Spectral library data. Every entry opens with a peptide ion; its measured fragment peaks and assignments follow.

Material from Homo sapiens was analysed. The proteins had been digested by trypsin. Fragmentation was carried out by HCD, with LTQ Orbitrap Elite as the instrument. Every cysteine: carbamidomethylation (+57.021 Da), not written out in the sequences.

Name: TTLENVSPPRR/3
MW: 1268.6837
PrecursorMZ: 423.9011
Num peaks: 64
120.081 16
129.102 7
130.086 56
136.076 19
141.066 6
147.113 7
157.097 20
158.092 7 y1-NH3+
173.128 11
175.107 31 a2+
175.121 17 y1+
183.149 9
185.091 12 b2-H2O+
185.164 5
186.123 8
187.144 17 internal TL-CO
197.129 4 internal TL-H2O
201.123 9
203.103 23 b2+
211.143 5
215.139 16 internal TL
226.081 5 internal EN-H2O
243.133 9 internal LE
244.092 10 internal EN
263.167 15 y4++
283.141 5
298.174 5 b3-H2O+
306.682 14 y5++
351.507 5
356.217 7 y6++
357.175 7 internal LEN
357.510 9
403.220 10
403.555 11
404.724 5 y7-NH3++
413.175 5
413.237 40 y7++
421.691 14
428.266 6
430.695 20
456.248 6 internal LENV
468.754 17 y8-H2O++
469.246 10 y8-NH3++
477.758 72 y8++
478.745 10
483.241 5
487.239 18
508.303 15 y4-NH3+
525.322 17 y4+
526.758 6
534.301 100 y9++
535.294 13
535.762 24
547.331 5
575.818 5 y10-H2O++
579.280 7
584.824 35 y10++
589.814 4
595.333 14 y5-NH3+
612.358 19 y5+
635.279 13
734.344 7
808.434 6 y7-NH3+
937.463 5
ID confidence: 99%

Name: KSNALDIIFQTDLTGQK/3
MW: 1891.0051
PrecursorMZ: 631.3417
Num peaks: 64
120.081 100 imm F
129.102 10 y1-H2O+
130.086 3 y1-NH3+
136.075 7
147.112 8 y1+
159.091 3
165.102 10
186.088 3 internal NA
201.122 3 internal LD-CO
229.118 3 internal LD
231.113 4
235.108 3
249.123 4
258.144 5 y2-NH3+
259.104 3
273.117 3 internal SNA
275.171 3 y2+
276.133 11 internal FQ
306.144 3
315.164 3 b6++
332.192 14 y3+
386.200 3 internal SNAL
401.212 5 b4+
413.198 3
414.194 4
427.722 3
431.208 3
433.240 21 y4+
436.724 9 y8-H2O++
440.170 3
501.224 5
510.258 4 y9-H2O++
510.751 5 y9-NH3++
514.297 8 b5+
515.307 3
546.325 14 y5+
611.311 4 b6-H2O+
612.305 5 b6-NH3+
629.324 47 b6+
661.353 19 y6+
697.390 3
714.410 9 a7+
724.404 4 b7-H2O+
725.385 8 b7-NH3+
730.455 4
742.237 3
742.407 64 b7+
744.397 7 y7-H2O+
745.375 3 y7-NH3+
762.399 47 y7+
827.495 5 a8+
838.469 3 b8-NH3+
855.493 35 b8+
872.450 5 y8-H2O+
873.432 22 y8-NH3+
889.469 3
890.461 21 y8+
892.435 3
1002.538 10
1019.515 6 y9-H2O+
1020.503 6 y9-NH3+
1037.523 27 y9+
1038.541 10
1039.518 4
ID confidence: 99%

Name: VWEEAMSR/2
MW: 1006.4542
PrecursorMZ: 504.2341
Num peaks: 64
120.081 3
127.086 49
129.102 3
130.065 5
132.081 10
136.075 4
143.118 6
147.113 3
157.108 2 y1-H2O+
158.093 3 y1-NH3+
159.092 18 imm W
169.133 9
170.060 8
175.119 20 y1+
187.086 16
197.129 4
212.138 3
216.102 3
245.124 4 y2-NH3+
255.145 4
258.160 24 a2+
262.152 4 y2+
286.155 14 b2+
299.102 3
309.196 2
312.120 2 internal EEA-H2O
316.129 3 internal WE
319.685 3
330.128 4 internal EEA
336.201 2
352.198 11
353.228 2
368.210 8
369.222 9
376.162 2 y3-NH3+
393.190 4 y3+
405.734 3
446.187 3 y7-NH3++
460.258 6
464.227 20 y4+
468.293 11
482.785 3
494.786 4
495.281 20
511.297 3
522.269 3
539.292 17
545.266 3
575.260 4 y5-H2O+
576.252 2
593.270 35 y5+
610.367 6
620.282 4
638.360 26
654.355 15
660.392 2
704.299 11 y6-H2O+
722.312 100 y6+
729.423 3
793.434 9
832.464 4
850.483 5
892.492 6
908.391 23 y7+
ID confidence: 99%

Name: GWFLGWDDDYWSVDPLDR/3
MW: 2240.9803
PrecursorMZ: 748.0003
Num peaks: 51
120.081 14 imm F
130.065 23
132.081 9
136.076 21 imm Y
159.091 57 imm W
159.111 5 internal SV-CO
175.119 18 y1+
184.739 2
184.955 2
187.086 10
187.106 3 internal SV
216.113 13 a2+
231.061 2 internal DD
231.112 4
233.165 3 internal FL-CO
244.108 41 b2+
250.644 5 y4++
261.159 2 internal FL
274.117 5 internal WS
290.145 4 y2+
308.158 2 y5++
318.180 2 internal FLG
326.170 3 internal DPL
346.086 6 internal DDD
346.155 4
357.188 2
363.183 2 a3+
373.148 4
391.174 15 b3+
403.227 4 y3+
449.203 2
471.190 2
476.264 2
483.252 4 y4-NH3+
495.251 2
500.282 100 y4+
500.359 1
505.262 2
532.157 2
561.277 2 b5+
589.185 2
615.310 27 y5+
714.378 16 y6+
752.257 2
775.732 2
801.407 38 y7+
969.485 3 y8-H2O+
987.485 17 y8+
1150.538 3 y9+
1507.656 2
2179.236 2
ID confidence: 99%